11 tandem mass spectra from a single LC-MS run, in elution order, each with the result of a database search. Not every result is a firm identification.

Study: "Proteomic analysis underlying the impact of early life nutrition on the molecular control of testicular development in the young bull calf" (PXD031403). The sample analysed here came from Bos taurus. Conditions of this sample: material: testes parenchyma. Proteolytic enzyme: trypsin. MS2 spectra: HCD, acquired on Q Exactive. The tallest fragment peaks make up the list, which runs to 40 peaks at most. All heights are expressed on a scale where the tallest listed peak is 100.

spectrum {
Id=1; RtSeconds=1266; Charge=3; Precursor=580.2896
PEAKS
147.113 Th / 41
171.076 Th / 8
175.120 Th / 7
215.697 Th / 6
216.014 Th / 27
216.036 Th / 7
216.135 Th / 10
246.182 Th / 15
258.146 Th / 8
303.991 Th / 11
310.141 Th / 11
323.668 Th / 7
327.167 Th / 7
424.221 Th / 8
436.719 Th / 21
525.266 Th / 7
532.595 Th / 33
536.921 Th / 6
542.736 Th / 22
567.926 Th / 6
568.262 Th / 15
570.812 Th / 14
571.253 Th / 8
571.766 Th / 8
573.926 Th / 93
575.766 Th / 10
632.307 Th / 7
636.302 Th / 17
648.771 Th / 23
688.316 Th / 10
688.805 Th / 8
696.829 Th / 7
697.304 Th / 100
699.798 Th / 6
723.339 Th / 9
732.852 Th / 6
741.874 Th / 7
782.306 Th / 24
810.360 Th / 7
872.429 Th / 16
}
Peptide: EDLQRQHDQLEAQK selected as M+1 - favoured
Peak assignments: 147.113 y1, 575.766 b9^2, 632.307 b10^2, 696.829 b11^2, 258.146 y2-17, 688.316 b11-17^2, 723.339 b12-18^2

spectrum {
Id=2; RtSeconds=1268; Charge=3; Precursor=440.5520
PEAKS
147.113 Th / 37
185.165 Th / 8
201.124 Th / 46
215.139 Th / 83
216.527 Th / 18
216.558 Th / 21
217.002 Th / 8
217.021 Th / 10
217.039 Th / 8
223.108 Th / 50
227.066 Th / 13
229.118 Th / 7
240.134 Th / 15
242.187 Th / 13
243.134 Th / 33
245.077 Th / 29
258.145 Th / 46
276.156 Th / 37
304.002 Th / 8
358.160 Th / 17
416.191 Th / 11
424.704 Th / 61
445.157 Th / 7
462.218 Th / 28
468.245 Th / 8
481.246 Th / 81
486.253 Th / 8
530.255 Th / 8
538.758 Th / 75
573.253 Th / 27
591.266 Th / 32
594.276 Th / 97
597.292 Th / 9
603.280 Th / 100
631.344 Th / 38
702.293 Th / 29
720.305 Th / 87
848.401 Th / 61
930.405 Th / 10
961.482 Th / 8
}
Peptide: IEDIKEEGEEK selected as M+1 - secure
Protein: High mobility group nucleosome binding domain 5 (HMGN5, A0A3Q1LWS9)
Protein positions: 104-114
Residues whose order the peaks leave open: G8-E9
Peak assignments: 147.113 y1, 276.156 y2, 462.218 y4, 591.266 y5, 720.305 y6, 848.401 y7, 424.704 y7^2, 961.482 y8, 481.246 y8^2, 538.758 y9^2, 603.280 y10^2, 243.134 b2, 358.160 b3, 258.145 y2-18, 573.253 y5-18, 702.293 y6-18, 416.191 y7-17^2, 594.276 y10-18^2, 215.139 a2, 201.124 int. DI-28, 227.066 int. ED-18, 229.118 int. DI, 242.187 int. IK, 245.077 int. ED, 445.157 int. EEGE, 486.253 int. EDIK

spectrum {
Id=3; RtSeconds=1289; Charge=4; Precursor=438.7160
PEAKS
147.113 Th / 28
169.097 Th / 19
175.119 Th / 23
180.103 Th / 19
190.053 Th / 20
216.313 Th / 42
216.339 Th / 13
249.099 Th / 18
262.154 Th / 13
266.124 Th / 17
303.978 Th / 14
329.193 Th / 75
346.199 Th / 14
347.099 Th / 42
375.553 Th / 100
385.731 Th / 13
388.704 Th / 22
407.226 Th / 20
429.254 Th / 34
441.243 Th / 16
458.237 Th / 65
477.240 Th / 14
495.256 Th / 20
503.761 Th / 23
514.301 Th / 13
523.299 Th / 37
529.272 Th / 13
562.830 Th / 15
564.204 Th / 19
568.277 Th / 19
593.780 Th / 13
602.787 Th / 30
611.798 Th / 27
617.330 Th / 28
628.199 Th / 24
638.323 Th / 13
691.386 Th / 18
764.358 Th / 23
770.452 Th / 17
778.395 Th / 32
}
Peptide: AGHSSALRPEESAEGPR selected as M+1 - probable
Protein: Biorientation of chromosomes in cell division 1 like 1 (BOD1L1, A0AAA9T5M5)
Protein positions: 2088-2104
Residues whose order the peaks leave open: A1-H3, S4-E10, G15-P16
Peak assignments: 175.119 y1, 329.193 y3, 458.237 y4, 529.272 y5, 266.124 b3, 503.761 b10^2, 568.277 b11^2, 611.798 b12^2, 602.787 b12-18^2

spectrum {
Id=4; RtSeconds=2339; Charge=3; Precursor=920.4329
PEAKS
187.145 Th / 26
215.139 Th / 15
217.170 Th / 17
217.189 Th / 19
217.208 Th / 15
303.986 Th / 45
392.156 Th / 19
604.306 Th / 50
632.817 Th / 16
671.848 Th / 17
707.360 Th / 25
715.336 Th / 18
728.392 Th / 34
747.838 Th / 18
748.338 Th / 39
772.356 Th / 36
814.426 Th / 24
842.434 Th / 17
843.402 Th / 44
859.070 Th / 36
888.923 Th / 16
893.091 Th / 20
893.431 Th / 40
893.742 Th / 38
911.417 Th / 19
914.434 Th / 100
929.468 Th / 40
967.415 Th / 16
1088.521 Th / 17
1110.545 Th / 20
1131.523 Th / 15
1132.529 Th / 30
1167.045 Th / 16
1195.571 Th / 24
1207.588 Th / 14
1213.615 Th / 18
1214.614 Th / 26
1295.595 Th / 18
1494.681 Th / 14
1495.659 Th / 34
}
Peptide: QGPSGASGERGPP(+15.99)GPM(+15.99)GPPGLAGPP(+15.99)GESGR - outside chance or QGPSGASGERGPP(+15.99)GP(+15.99)MGPPGLAGPP(+15.99)GESGR - outside chance or QGPSGASGERGP(+15.99)P(+15.99)GPMGPPGLAGPP(+15.99)GESGR - outside chance
The fragments leave the site open.
Peak assignments (best match): 715.336 y7, 772.356 y8, 843.402 y9, 1110.545 y12, 1207.588 y13, 604.306 y13^2, 632.817 y14^2, 1131.523 y24^2, 1167.045 y25^2, 1195.571 y26^2, 1495.659 b16, 748.338 b16^2, 967.415 b11-17, 914.434 precursor-18^3

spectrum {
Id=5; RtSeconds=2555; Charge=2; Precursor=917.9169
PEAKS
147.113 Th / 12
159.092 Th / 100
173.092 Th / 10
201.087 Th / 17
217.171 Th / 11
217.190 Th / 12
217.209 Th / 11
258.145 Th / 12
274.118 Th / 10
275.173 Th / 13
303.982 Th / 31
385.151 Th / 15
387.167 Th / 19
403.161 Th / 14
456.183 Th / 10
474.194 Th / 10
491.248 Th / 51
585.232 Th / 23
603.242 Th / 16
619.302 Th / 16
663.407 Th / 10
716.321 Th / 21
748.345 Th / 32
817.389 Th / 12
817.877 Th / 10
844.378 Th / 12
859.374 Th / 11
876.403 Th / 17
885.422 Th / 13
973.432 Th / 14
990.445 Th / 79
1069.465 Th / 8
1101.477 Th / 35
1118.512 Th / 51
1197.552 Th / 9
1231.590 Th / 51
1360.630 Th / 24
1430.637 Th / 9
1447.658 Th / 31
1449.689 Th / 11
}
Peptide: AEWSELQNQEQSEQK selected as M+1 - secure
Protein: protein-tyrosine-phosphatase (PTPN12, A0A3Q1M0B4)
Protein positions: 699-713
Residues whose order the peaks leave open: A1-E2
Peak assignments: 147.113 y1, 275.173 y2, 491.248 y4, 619.302 y5, 748.345 y6, 876.403 y7, 990.445 y8, 1118.512 y9, 1231.590 y10, 1360.630 y11, 1447.658 y12, 817.389 y13^2, 201.087 b2, 387.167 b3, 474.194 b4, 603.242 b5, 716.321 b6, 844.378 b7, 1430.637 b12, 258.145 y2-17, 859.374 y7-17, 973.432 y8-17, 1101.477 y9-17, 456.183 b4-18, 585.232 b5-18, 1069.465 b9-17, 173.092 a2, 274.118 int. WS, 385.151 int. EWS-18, 403.161 int. EWS, 159.092 W immonium

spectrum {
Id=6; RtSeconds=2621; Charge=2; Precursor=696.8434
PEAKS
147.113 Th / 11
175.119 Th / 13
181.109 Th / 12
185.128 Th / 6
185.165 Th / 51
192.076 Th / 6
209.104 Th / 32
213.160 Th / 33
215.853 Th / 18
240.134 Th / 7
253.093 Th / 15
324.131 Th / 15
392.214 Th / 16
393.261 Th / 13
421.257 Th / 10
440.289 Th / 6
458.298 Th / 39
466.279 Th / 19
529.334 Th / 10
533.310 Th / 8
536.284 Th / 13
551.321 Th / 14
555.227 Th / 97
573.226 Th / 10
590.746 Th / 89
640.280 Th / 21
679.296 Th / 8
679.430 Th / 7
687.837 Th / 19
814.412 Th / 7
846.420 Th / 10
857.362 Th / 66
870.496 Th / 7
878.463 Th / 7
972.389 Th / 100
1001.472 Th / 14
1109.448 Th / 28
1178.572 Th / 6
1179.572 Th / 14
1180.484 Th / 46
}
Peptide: no confident match

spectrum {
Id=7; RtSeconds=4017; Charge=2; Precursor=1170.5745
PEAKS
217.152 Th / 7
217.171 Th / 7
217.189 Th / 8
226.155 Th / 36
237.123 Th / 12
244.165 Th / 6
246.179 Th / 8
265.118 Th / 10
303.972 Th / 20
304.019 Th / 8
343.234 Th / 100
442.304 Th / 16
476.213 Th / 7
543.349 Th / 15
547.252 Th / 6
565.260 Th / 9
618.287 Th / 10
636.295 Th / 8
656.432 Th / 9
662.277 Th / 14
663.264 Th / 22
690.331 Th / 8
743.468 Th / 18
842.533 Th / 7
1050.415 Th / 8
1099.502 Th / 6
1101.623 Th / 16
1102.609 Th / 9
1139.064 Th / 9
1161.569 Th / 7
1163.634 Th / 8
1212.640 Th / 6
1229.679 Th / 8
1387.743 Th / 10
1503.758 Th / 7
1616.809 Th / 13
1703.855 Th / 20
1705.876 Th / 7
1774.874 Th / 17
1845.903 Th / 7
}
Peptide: TYTQAASNDSAQGSDVSLTVPKV selected as M+1 - secure
Residues whose order the peaks leave open: T1-Y2, T3-Q4, N8-D9, S10-A11, G13-D15, K22-V23
Peak assignments: 246.179 y2, 343.234 y3, 442.304 y4, 543.349 y5, 656.432 y6, 743.468 y7, 842.533 y8, 1101.623 y11, 1229.679 y12, 1387.743 y14, 1616.809 y16, 1703.855 y17, 1774.874 y18, 1845.903 y19, 265.118 b2, 565.260 b5, 636.295 b6, 1212.640 y12-17, 476.213 b4-18, 547.252 b5-18, 618.287 b6-18, 237.123 a2, 1161.569 precursor-17^2, 226.155 int. PK

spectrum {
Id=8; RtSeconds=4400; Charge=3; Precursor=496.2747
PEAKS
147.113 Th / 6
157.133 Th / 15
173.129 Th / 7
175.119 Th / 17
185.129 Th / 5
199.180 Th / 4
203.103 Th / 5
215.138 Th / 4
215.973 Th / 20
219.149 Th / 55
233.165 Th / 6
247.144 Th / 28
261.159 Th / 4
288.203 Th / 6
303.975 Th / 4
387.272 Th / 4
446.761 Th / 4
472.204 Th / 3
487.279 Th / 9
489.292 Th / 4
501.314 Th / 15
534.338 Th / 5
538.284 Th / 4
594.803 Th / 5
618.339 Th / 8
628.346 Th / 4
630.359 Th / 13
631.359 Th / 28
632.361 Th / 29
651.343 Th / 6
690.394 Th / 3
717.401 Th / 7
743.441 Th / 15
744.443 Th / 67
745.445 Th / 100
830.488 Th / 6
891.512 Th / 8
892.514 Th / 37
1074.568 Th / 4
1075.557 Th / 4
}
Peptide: ALINDELVEWKR selected as M+1 - probable
Protein: Signal transducer and activator of transcription (STAT1, A0A3Q1ME65)
Protein positions: 298-309
Residues whose order the peaks leave open: A1-L2, D5-E6, W10-K11
Peak assignments: 175.119 y1, 489.292 y3, 618.339 y4, 717.401 y5, 830.488 y6, 1074.568 y8, 594.803 y9^2, 651.343 y10^2, 185.129 b2, 157.133 a2

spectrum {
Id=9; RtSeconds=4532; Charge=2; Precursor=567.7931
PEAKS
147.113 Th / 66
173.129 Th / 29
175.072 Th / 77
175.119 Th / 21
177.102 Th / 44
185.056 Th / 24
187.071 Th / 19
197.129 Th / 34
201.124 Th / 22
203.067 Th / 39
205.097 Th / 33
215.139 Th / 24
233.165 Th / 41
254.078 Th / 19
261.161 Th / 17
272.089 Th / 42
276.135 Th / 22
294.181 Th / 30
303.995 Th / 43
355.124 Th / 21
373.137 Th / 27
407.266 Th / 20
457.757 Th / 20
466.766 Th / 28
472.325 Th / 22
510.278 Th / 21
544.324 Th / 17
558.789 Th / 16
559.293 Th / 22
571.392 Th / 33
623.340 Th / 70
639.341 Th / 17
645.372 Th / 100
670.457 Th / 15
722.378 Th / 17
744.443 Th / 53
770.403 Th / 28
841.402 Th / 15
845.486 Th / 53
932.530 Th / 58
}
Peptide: DSSTVTHLFK - secure
Mass error: -0.0 ppm
Protein: Proteasome subunit alpha type-6 (PSMA6, Q2YDE4)
Protein positions: 62-71
Residues whose order the peaks leave open: none
Peak assignments: 147.113 y1, 294.181 y2, 407.266 y3, 544.324 y4, 645.372 y5, 744.443 y6, 845.486 y7, 932.530 y8, 466.766 y8^2, 510.278 y9^2, 203.067 b2, 841.402 b8, 457.757 y8-18^2, 185.056 b2-18, 272.089 b3-18, 373.137 b4-18, 175.072 a2, 558.789 precursor-18^2, 173.129 int. TV-28, 201.124 int. TV, 233.165 int. LF-28, 261.161 int. LF, 559.293 precursor-18^2 isotope

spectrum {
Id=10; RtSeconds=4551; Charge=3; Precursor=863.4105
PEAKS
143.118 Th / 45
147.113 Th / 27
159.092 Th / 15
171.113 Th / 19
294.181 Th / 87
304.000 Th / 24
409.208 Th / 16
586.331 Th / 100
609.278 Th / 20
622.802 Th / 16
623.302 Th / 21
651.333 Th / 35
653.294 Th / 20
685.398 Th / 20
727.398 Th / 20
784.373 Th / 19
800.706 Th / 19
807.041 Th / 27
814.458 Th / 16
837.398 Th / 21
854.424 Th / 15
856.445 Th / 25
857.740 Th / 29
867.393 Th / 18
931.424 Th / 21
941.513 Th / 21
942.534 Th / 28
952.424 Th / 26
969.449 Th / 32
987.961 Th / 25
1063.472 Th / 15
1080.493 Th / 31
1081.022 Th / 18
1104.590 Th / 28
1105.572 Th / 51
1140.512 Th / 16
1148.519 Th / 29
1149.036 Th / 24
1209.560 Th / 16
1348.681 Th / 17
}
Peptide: AVEEK(+57.02)IEWLESHQDADIEDFK - favoured
Peak assignments: 147.113 y1, 294.181 y2, 409.208 y3, 651.333 y5, 837.398 y7, 952.424 y8, 1080.493 y9, 609.278 y10^2, 931.424 y15^2, 987.961 y16^2, 1209.560 y19^2, 171.113 b2, 727.398 b6, 856.445 b7, 969.449 b16^2, 1063.472 y9-17, 143.118 a2, 857.740 precursor-17^3, 159.092 W immonium

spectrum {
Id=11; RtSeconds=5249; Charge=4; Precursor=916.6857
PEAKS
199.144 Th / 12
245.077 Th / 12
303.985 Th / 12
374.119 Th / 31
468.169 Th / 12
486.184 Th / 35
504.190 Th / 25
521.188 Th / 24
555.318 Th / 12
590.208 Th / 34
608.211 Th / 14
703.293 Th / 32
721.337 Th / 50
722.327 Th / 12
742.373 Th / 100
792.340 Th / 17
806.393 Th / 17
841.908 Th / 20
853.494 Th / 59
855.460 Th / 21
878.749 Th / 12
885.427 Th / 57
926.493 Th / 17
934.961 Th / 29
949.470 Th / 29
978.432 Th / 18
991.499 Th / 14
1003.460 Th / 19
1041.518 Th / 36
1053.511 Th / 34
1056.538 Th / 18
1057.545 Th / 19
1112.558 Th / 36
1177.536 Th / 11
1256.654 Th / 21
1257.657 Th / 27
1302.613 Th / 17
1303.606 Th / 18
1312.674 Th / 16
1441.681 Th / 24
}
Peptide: ADDTTPSTGLVGDSYEALVSAAVPEHEPPHTSPGEK selected as M+2 - probable
Protein: Biorientation of chromosomes in cell division 1 like 1 (BOD1L1, A0AAA9T5M5)
Protein positions: 1990-2025
Residues whose order the peaks leave open: A1-T5, P6-V11, G12-A17, A22-V23, P24-E27, P28-K36
Peak assignments: 949.470 y9, 1441.681 y13, 721.337 y13^2, 806.393 y15^2, 841.908 y16^2, 885.427 y17^2, 934.961 y18^2, 991.499 y19^2, 1302.613 y25^2, 1053.511 y31^3, 504.190 b5, 486.184 b5-18